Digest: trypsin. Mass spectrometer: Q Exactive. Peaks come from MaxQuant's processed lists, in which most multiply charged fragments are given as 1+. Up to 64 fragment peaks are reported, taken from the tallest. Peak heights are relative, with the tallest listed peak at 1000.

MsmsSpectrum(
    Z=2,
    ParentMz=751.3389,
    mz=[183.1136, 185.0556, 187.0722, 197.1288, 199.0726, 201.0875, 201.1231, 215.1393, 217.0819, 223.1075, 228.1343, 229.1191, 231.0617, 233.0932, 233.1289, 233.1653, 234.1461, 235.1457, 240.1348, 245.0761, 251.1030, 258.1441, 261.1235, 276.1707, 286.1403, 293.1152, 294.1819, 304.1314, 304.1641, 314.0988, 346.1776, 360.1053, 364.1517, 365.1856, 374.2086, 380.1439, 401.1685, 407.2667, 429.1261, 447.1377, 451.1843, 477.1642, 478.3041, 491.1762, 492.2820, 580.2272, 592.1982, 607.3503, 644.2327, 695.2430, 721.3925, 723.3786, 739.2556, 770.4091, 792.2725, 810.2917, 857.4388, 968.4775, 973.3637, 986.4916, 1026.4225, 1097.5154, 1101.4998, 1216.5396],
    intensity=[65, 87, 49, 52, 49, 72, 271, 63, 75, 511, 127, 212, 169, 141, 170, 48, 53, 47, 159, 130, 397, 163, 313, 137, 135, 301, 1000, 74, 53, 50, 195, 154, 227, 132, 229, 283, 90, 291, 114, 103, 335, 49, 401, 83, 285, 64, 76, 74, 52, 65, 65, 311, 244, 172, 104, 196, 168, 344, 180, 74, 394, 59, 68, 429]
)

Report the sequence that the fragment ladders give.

The precursor has m/z 751.3389 and charge 2+, which gives a neutral mass of 1500.663 Da.

y series from the C-terminal end, starting value H2O + H+ (19.018):
y2 294.1819: +275.1641 = a gap (could be F + K, in either order)
y3 407.2667: +113.0848 = L/I
y4 478.3041: +71.0374 = A
y5 607.3503: +129.0462 = E
y6 770.4091: +163.0588 = Y
y7 857.4388: +87.0297 = S
y8 986.4916: +129.0528 = E
y10 1216.5396: +230.0480 = a mass that would fit D + D
From the last y ion to the intact peptide (MH+): 285.13 = a gap (could be E + R, or V + W, in either order)

Take a proton (1.007) as the start and read the b series from the N-terminus:
b(n) 286.1403: +285.1330 = a gap (could be E + R, or V + W, in either order)
b(n) 401.1685: +115.0282 = D

Across the two ladders, b 401.1685 to the complement of y 986.4916: 115.02 = D

Reading, N- to C-terminus: <285.1330>DDESYEAL<275.1641> (unresolved stretches are given as masses). Read L as L or I.

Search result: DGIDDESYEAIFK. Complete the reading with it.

- DGI: calculated 285.132, observed 285.1330
- FK: calculated 275.163, observed 275.1641
Its calculated mass is 1500.662 Da, and the precursor gives 1500.663.

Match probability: 99%
Explained peaks: 258.1441 [a3], 276.1707 [y2-H2O], 286.1403 [b3], 294.1819 [y2], 360.1053 [DDE internal], 364.1517 [YEA internal], 380.1439 [ESY internal], 401.1685 [b4], 407.2667 [y3], 447.1377 [DDES internal], 451.1843 [SYEA internal], 478.3041 [y4], 607.3503 [y5], 770.4091 [y6], 857.4388 [y7], 968.4775 [y8-H2O], 986.4916 [y8], 1216.5396 [y10]